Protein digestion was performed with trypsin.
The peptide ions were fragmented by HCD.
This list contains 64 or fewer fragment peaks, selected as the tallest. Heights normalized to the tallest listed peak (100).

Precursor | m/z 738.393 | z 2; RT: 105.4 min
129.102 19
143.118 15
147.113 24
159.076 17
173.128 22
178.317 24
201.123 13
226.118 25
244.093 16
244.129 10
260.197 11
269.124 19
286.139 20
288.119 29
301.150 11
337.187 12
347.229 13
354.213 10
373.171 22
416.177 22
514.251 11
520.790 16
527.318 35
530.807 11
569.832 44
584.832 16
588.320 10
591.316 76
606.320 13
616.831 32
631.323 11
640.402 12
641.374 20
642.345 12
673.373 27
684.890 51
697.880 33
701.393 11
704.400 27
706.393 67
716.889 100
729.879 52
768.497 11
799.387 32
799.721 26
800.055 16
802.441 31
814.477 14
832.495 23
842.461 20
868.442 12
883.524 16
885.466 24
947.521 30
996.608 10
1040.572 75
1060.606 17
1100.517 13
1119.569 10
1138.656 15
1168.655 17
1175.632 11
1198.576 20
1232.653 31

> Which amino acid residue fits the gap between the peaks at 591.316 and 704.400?
Peak-to-peak difference 113.084; matches leucine or isoleucine (L/I), residue mass 113.084.

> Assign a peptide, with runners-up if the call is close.
[Carbamyl]-SLGDLDKLPM[Oxidation]SLK (fairly high)

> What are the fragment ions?
129.102 (y1-H2O) | 147.113 (y1) | 226.118 (b2-H2O) | 244.129 (b2) | 260.197 (y2) | 286.139 (int LGD) | 301.150 (b3) | 347.229 (y3) | 416.177 (b4) | 527.318 (y5-CH4SO) | 530.807 (y9 2+) | 584.832 (y11-CH4SO 2+) | 588.320 (y10 2+) | 591.316 (y5) | 616.831 (y11 2+) | 640.402 (y6-CH4SO) | 641.374 (y12-CH4SO 2+) | 673.373 (y12 2+) | 704.400 (y6) | 706.393 (parent-CH4SO 2+) | 729.879 (parent-NH3 2+) | 768.497 (y7-CH4SO) | 832.495 (y7) | 868.442 (b8-NH3) | 883.524 (y8-CH4SO) | 885.466 (b8) | 947.521 (y8) | 996.608 (y9-CH4SO) | 1060.606 (y9) | 1168.655 (y11-CH4SO) | 1175.632 (y10) | 1198.576 (b11-H2O) | 1232.653 (y11)

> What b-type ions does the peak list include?
b2, b3, b4 and b8.

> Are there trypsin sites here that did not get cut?
1 in total, after K7.

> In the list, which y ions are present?
y1, y2, y3, y5, y6, y7, y8, y9, y10, y11 and y12.

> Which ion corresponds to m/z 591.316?
The peak at m/z 591.316 is y5: the last 5 residues (PMSLK), charge 1+.